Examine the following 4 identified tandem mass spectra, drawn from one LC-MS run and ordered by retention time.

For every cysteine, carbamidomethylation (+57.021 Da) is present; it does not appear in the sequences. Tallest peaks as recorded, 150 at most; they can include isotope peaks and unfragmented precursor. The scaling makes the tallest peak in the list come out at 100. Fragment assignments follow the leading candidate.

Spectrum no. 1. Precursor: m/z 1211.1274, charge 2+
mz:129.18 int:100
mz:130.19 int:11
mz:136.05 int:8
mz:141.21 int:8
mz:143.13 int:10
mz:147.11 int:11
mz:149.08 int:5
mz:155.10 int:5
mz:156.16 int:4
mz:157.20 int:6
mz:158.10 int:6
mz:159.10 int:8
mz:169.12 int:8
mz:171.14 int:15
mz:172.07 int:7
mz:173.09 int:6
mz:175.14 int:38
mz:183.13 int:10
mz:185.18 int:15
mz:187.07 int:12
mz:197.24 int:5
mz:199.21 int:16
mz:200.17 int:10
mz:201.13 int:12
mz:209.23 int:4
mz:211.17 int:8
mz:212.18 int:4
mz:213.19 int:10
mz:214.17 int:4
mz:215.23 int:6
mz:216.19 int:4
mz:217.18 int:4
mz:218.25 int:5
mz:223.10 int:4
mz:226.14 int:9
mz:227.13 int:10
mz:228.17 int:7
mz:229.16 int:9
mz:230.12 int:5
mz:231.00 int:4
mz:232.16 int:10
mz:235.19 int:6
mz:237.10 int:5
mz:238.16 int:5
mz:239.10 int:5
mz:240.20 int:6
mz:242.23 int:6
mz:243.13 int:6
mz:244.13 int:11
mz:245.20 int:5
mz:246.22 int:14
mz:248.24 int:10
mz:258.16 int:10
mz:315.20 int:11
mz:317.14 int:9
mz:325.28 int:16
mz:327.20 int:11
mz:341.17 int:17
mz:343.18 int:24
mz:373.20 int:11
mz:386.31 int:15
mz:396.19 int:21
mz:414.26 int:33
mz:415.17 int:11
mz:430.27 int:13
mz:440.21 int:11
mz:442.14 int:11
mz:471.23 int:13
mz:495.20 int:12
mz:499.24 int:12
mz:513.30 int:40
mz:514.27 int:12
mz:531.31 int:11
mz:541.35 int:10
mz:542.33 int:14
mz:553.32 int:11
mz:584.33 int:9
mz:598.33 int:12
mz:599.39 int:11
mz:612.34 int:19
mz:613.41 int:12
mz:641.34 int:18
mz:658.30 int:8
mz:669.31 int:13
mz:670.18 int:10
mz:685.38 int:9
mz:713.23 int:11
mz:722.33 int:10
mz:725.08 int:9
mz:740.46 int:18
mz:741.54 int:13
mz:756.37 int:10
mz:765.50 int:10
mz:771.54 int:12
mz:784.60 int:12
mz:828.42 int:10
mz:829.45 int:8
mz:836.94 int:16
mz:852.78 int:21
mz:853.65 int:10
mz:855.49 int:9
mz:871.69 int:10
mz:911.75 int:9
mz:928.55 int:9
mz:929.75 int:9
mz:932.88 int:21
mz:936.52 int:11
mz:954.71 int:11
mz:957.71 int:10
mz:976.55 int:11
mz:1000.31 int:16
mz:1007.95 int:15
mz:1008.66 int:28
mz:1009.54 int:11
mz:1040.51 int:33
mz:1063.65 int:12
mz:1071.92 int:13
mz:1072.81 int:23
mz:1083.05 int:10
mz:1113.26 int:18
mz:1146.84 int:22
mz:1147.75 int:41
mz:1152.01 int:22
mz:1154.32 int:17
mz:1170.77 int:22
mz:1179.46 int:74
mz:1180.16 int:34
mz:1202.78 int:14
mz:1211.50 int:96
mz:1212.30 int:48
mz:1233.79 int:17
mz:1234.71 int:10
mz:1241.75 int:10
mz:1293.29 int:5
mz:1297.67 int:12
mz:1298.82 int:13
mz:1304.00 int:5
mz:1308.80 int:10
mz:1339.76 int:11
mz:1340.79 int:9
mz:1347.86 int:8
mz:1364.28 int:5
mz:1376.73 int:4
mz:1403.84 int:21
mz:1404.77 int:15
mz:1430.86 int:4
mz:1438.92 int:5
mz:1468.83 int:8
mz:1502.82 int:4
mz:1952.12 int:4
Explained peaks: [(513.30, "a_5"), (175.14, "y_1"), (1040.51, "y_22(2+)"), (343.18, "b_3"), (325.28, "b_3-H2O"), (246.22, "y_2"), (430.27, "y_4"), (1298.82, "y_13 iso1"), (1297.67, "y_13"), (598.33, "b_6"), (1063.65, "y_11"), (187.07, "a_2"), (440.21, "b_4"), (936.52, "b_10-H2O"), (954.71, "b_10"), (315.20, "a_3"), (756.37, "b_8"), (541.35, "b_5"), (855.49, "b_9"), (685.38, "b_7"), (229.16, "y_2-NH3"), (317.14, "y_3"), (1468.83, "b_16-H2O"), (215.23, "b_2"), (157.20, "y_1-H2O"), (197.24, "b_2-H2O")]
Leading candidate: DVKPTGSAVVGLSM[Oxidation]AGSSALM[Oxidation]LAAR
Confidence: 95%
Monoisotopic mass: 2420.2403 Da
Bond coverage: 15 of 24
Species: Mycolicibacterium smegmatis

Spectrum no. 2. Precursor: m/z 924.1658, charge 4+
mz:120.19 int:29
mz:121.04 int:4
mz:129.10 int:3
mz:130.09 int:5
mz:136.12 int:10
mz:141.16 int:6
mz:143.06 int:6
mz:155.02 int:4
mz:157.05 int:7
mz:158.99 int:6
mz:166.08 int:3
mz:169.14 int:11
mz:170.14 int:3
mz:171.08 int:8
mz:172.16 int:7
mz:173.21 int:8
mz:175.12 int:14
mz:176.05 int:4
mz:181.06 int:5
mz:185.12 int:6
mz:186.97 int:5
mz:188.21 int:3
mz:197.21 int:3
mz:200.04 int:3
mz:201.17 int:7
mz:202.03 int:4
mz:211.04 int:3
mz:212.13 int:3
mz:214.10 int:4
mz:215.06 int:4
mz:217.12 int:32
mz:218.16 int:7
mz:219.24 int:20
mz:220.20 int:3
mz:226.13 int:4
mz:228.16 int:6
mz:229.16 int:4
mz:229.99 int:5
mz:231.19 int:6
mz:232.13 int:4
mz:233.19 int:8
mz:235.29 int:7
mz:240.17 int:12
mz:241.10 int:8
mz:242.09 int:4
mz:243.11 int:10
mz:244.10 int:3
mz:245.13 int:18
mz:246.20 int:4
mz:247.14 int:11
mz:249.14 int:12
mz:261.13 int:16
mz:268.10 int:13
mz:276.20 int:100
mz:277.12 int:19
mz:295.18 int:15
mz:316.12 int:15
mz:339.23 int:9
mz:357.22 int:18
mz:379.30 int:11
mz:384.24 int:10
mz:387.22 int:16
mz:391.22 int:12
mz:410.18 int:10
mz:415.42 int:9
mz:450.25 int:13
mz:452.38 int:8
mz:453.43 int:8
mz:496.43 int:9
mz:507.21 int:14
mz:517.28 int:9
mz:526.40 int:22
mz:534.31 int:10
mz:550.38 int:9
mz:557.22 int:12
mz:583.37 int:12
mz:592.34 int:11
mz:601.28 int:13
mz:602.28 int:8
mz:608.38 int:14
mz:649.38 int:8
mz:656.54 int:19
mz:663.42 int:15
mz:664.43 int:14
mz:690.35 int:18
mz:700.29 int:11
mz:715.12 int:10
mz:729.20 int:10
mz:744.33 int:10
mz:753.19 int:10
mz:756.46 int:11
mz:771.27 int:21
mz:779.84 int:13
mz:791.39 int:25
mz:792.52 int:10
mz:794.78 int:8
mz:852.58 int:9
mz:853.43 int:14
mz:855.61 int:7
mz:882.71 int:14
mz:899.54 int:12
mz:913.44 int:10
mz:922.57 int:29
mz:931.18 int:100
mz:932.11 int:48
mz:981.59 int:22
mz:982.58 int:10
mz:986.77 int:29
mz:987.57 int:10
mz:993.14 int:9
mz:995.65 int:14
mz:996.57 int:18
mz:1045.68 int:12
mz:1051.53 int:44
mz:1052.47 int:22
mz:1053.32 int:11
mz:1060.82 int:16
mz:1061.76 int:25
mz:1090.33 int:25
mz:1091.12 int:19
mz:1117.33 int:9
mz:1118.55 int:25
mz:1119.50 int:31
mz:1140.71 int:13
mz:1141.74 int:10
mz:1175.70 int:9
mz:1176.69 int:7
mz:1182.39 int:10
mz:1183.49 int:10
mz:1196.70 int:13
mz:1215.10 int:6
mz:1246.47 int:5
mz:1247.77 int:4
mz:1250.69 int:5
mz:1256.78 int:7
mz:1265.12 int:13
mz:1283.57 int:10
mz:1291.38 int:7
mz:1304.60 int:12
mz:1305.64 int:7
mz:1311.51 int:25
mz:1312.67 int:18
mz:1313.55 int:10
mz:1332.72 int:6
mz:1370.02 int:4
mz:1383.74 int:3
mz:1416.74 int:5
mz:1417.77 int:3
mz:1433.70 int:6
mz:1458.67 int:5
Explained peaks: [(276.20, "y_2"), (931.18, "y_15(2+)"), (1051.53, "b_8"), (120.19, "immonium F"), (1118.55, "y_8"), (1311.51, "b_10"), (791.39, "b_6"), (1052.47, "b_8 iso1"), (981.59, "y_7"), (526.40, "b_8(2+)"), (656.54, "b_10(2+)"), (1312.67, "b_10 iso1"), (690.35, "y_5"), (387.22, "b_3"), (663.42, "b_5"), (175.12, "y_1"), (882.71, "y_14(2+)"), (995.65, "y_16(2+)"), (853.43, "y_6"), (391.22, "y_3"), (1304.60, "y_9"), (240.17, "b_2-H2O"), (982.58, "y_7 iso1"), (792.52, "b_6 iso1"), (136.12, "immonium Y"), (534.31, "b_4"), (1283.57, "a_10"), (517.28, "b_4-NH3"), (1305.64, "y_9 iso1"), (1256.78, "y_20(2+)"), (1433.70, "y_10"), (1458.67, "b_11"), (1416.74, "y_10-NH3"), (1417.77, "y_10-NH3 iso1")]
Leading candidate: TREFEQMEMEFFVEPSTAAEWHQYWIDTR
Confidence: 99%
Monoisotopic mass: 3692.6341 Da
Bond coverage: 20 of 28
Species: Mycolicibacterium smegmatis

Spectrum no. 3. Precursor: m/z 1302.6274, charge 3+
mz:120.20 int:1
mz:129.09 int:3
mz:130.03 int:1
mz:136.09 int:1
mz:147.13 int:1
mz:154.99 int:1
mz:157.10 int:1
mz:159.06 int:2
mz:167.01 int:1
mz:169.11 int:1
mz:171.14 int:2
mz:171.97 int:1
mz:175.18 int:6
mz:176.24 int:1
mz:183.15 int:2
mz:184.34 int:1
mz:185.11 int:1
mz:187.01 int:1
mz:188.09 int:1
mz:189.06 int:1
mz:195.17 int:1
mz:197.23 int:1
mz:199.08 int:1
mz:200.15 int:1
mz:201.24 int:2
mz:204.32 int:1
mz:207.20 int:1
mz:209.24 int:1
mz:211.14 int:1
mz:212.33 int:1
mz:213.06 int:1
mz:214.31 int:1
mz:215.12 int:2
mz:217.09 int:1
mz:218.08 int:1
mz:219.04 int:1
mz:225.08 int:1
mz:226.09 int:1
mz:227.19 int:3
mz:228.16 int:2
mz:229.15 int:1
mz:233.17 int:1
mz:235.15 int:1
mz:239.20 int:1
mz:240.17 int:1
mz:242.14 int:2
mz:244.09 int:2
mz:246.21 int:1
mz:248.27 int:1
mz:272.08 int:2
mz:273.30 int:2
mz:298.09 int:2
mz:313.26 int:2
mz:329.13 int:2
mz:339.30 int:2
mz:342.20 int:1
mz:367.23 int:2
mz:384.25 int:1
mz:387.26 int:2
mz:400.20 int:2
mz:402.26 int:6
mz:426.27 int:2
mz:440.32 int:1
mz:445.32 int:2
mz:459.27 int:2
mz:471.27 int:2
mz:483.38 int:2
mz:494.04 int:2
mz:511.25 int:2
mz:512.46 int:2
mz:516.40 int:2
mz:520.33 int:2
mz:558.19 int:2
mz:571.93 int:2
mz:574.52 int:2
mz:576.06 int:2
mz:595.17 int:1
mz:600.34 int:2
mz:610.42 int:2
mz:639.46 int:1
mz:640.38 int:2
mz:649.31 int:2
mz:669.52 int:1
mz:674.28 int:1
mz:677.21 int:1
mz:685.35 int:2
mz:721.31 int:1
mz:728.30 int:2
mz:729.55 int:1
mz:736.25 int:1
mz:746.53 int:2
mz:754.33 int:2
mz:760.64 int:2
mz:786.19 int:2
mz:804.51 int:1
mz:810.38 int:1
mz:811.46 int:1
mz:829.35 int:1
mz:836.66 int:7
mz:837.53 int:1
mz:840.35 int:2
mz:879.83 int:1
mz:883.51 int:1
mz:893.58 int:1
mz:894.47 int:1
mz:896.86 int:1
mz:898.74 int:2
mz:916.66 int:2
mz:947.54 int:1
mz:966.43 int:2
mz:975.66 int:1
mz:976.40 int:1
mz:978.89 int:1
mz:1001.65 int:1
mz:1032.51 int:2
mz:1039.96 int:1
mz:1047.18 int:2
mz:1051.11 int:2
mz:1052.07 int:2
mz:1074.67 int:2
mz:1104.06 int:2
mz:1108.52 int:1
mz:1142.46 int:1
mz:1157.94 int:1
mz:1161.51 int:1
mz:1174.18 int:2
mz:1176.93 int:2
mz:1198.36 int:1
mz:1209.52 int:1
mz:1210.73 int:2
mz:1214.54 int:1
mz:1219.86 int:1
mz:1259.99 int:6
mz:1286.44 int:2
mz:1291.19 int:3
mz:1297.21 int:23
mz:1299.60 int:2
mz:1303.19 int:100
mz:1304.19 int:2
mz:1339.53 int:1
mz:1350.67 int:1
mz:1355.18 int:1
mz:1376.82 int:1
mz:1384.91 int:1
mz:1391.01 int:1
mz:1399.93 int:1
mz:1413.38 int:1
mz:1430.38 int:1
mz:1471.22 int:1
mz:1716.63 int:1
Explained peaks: [(836.66, "y_14(2+)"), (402.26, "y_3"), (175.18, "y_1"), (1259.99, "y_32(3+)"), (600.34, "y_10(2+)"), (1210.73, "b_10"), (1074.67, "y_18-H2O(2+)"), (746.53, "y_19(3+)"), (966.43, "b_8"), (387.26, "a_3"), (754.33, "b_6"), (136.09, "immonium Y"), (120.20, "immonium F")]
Leading candidate: ERELPEPDDEFAQLASEYDTIEELRNSLVDQVR
Confidence: 90%
Monoisotopic mass: 3904.8603 Da
Bond coverage: 9 of 32
Species: Mycolicibacterium smegmatis

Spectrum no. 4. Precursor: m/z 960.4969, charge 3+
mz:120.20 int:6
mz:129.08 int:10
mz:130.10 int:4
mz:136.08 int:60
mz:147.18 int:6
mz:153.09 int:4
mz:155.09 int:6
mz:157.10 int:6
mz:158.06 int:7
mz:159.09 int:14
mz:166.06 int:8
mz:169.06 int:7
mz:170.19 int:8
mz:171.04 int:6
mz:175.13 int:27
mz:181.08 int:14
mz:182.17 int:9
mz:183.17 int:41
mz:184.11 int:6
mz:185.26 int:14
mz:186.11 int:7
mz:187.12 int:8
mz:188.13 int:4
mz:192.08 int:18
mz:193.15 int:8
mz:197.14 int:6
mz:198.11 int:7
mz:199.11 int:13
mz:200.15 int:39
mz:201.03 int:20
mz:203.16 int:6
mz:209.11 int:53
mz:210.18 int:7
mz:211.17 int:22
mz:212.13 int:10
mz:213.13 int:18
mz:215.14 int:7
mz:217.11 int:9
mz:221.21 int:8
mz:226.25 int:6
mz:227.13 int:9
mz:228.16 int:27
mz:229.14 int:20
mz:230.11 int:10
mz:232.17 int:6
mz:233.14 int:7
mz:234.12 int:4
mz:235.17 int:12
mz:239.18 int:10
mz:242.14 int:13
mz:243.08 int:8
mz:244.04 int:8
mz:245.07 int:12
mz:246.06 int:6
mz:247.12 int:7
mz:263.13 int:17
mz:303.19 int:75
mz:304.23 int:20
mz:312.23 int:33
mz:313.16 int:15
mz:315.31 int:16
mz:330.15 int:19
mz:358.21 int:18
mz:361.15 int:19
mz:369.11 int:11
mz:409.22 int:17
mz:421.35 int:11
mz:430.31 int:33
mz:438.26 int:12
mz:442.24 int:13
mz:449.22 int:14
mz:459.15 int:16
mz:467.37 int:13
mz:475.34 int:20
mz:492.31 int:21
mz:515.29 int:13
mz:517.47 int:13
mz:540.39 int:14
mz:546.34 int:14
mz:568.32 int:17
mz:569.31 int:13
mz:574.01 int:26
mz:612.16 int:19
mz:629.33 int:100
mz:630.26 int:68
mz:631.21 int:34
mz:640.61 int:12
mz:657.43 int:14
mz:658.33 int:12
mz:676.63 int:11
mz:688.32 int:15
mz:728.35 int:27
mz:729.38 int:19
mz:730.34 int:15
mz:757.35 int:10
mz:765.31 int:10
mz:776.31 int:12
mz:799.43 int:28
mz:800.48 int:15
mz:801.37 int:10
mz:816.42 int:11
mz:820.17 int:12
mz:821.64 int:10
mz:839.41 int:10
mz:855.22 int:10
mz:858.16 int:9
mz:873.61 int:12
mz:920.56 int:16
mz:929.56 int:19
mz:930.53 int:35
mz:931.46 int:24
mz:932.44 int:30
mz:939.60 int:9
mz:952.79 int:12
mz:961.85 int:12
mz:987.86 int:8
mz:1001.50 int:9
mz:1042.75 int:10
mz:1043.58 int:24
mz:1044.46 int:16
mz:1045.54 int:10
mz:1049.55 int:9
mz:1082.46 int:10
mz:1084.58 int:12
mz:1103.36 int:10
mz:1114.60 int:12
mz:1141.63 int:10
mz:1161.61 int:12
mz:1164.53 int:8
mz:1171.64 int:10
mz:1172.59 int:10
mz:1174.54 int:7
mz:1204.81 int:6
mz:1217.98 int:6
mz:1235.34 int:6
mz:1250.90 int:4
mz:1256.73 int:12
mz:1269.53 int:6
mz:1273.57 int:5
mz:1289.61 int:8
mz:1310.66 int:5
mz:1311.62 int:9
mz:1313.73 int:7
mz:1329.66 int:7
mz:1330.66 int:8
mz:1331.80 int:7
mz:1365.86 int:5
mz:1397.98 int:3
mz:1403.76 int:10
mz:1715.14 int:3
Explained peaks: [(629.33, "y_6"), (303.19, "y_2"), (136.08, "immonium Y"), (200.15, "a_2"), (930.53, "y_9"), (799.43, "y_8"), (728.35, "y_7"), (175.13, "y_1"), (228.16, "b_2"), (931.46, "y_9 iso1"), (1043.58, "y_10"), (211.17, "b_2-NH3"), (475.34, "y_4"), (568.32, "b_5-NH3"), (1044.46, "y_10 iso1"), (315.31, "y_6(2+)"), (800.48, "y_8 iso1"), (515.29, "y_5-NH3"), (1114.60, "y_11"), (438.26, "b_4"), (1171.64, "y_12"), (855.22, "b_16(2+)"), (1172.59, "y_12 iso1"), (1329.66, "y_14"), (158.06, "y_1-NH3"), (1313.73, "b_12-NH3"), (120.20, "immonium F"), (157.10, "y_1-H2O")]
Leading candidate: QVPIFIADYVLAGYGTGAIMAVPGGDQR
Confidence: 90%
Monoisotopic mass: 2878.4688 Da
Bond coverage: 13 of 27
Species: Mycolicibacterium smegmatis

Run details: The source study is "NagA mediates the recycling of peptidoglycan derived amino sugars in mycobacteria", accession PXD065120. The sample was sourced from Mycolicibacterium smegmatis. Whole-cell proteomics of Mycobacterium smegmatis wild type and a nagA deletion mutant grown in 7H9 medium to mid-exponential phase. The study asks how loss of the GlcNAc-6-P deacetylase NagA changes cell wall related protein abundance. Cells grown in 7H9 to OD600 0.8, lysed by lysozyme, bead-beating and sonication; proteins run briefly on SDS-PAGE, in-gel trypsin digestion; nanoLC on Orbitrap Fusion, HCD, label-free. enzyme=trypsin. Acquired on Orbitrap Fusion. Fragment tolerance: 0.5 m/z.